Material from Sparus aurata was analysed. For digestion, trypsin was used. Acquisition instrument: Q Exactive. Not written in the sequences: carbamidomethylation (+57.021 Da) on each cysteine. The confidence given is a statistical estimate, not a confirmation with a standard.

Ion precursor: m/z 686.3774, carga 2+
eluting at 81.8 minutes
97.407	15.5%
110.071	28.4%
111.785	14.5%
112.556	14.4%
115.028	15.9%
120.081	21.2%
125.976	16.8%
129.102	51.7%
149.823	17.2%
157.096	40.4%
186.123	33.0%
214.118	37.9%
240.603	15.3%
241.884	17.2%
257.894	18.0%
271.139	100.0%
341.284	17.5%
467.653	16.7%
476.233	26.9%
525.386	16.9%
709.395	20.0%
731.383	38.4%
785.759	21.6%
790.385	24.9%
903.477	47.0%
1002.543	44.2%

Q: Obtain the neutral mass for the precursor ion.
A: 1370.740 Da = 2 × (m/z − 1.00728).

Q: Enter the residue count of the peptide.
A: 13 residues.

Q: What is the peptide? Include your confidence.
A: GVNVVLNSLAEEK (confidence 99%)

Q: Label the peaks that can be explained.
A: a2 = 129.102, b2 = 157.096, int VN-CO = 186.123, int VN = 214.118, b3 = 271.139, y4 = 476.233, y7 = 790.385, y8 = 903.477, y9 = 1002.543